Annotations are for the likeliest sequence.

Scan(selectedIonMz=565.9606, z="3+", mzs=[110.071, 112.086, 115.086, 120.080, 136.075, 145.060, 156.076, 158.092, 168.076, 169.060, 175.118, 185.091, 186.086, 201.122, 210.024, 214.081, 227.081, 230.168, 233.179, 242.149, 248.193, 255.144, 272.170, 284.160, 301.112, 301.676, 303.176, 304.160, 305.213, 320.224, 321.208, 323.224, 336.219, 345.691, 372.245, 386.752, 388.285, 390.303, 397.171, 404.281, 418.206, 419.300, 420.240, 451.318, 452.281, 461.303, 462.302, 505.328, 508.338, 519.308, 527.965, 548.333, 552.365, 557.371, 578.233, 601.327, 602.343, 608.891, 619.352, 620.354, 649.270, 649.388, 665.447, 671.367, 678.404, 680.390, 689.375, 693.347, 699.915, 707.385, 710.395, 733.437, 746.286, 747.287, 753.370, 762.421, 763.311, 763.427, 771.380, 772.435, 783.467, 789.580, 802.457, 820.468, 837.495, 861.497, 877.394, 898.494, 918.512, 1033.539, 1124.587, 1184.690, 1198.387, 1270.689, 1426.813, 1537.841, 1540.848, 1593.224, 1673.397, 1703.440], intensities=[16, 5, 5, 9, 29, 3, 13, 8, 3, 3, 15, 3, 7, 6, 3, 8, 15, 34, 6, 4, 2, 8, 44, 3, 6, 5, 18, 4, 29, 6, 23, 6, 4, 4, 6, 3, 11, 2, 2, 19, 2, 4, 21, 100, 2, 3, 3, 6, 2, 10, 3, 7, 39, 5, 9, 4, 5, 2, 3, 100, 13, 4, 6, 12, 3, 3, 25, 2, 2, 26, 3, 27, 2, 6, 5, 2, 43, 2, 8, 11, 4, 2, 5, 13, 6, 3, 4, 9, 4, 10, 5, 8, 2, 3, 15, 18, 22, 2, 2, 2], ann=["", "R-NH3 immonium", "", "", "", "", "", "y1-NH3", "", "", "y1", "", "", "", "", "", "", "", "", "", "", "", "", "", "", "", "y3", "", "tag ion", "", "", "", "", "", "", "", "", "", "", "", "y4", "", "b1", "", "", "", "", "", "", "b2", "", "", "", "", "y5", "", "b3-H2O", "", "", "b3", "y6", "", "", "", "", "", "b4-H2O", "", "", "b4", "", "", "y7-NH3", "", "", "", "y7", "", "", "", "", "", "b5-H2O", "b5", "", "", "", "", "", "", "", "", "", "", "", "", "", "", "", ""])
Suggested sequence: [+304.2071]-DVTSLINAC[+57.0215]DAGR 99%
Molecular formula: C63[13C]7H119N19[15N]2O25S
Calculated mass: 1694.8582 Da
Error: +1.0 ppm
Intensity explained: 32%
Cleavages seen: 11 of 12
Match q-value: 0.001
Neutral mass: 1694.860 Da
Stretches of unproven order: A11-G12

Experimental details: Cleaved with trypsin. MS used: Orbitrap Exploris 480. Processing: isotope clusters collapsed and converted to charge 1; other peaks left as measured.